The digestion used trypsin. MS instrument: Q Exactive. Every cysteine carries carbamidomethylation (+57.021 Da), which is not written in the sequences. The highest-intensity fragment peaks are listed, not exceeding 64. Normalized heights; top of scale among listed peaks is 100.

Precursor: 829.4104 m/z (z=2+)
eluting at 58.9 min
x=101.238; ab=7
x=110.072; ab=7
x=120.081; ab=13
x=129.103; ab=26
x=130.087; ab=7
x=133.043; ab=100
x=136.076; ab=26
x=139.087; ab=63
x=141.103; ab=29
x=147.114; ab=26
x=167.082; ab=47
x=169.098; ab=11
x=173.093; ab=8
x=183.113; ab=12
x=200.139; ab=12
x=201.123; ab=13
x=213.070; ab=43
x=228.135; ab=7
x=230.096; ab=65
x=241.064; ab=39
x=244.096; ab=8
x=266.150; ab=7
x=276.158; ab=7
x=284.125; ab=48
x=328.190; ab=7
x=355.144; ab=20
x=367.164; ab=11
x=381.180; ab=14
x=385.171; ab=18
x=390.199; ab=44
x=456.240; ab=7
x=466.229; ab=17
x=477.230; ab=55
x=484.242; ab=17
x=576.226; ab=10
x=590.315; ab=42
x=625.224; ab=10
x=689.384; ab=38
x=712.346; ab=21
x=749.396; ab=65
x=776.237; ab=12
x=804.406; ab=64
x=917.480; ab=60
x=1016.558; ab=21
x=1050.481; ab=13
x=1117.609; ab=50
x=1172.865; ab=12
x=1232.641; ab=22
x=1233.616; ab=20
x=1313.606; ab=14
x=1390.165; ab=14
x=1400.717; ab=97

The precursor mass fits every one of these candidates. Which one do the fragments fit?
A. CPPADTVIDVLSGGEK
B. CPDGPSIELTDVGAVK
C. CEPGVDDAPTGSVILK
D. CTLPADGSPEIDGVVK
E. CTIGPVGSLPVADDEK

Best fit: A
b and y ion matches: 14 for A, 4 for B, 2 for C, 2 for D and 3 for E.

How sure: near certain
What each peak is: y1 = 147.114; y2 = 276.158; y4 = 390.199; y5 = 477.230; y6 = 590.315; y7 = 689.384; y8 = 804.406; y9 = 917.480; y10 = 1016.558; y11 = 1117.609; y12 = 1232.641; y14 = 1400.717; y15²⁺ = 749.396; b3 = 355.144; y1-H2O = 129.103; y1-NH3 = 130.087; b10-H2O = 1050.481; a1 = 133.043; a2 = 230.096; int(PA-CO) = 141.103; int(PA) = 169.098; int(TV-H2O) = 183.113; int(TV) = 201.123; int(PPA) = 266.150; int(PAD) = 284.125; int(VID) = 328.190; int(PPAD) = 381.180; int(PADT) = 385.171; int(PADTV) = 484.242